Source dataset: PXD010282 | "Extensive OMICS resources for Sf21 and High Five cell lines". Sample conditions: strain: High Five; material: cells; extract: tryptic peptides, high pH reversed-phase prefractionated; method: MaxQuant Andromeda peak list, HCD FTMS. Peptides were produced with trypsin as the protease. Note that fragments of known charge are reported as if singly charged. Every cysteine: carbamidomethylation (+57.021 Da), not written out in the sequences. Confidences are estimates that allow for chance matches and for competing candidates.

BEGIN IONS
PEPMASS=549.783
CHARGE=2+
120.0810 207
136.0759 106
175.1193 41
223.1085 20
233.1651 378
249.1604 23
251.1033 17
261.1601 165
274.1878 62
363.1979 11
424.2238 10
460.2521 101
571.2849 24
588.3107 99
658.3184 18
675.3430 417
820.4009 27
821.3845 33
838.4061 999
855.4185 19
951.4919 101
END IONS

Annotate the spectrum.
y(1) +R = 175.1193 | y(2) +V = 274.1878 | y(4) +GE = 460.2521 | y(5) +Q = 588.3107 | y(6) +S = 675.3430 | y(7) +Y = 838.4061 | y(8) +L = 951.4919 | b(2) +FL = 261.1601 | b(3) +Y = 424.2238 | y(5)-17 = 571.2849 | y(6)-17 = 658.3184 | y(7)-18 = 820.4009 | y(7)-17 = 821.3845 | a(2) = 233.1651 | YS-28 internal = 223.1085 | YS internal = 251.1033 | imm. F = 120.0810 | imm. Y = 136.0759

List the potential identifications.
1) FLYSQGEVR: 99%

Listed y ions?
y1, y2, y4, y5, y6, y7 and y8.

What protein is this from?
Nuclear pore complex protein Nup88 (LOC113502744, A0A7E5WHL4, Trichoplusia ni), residues 135 to 143.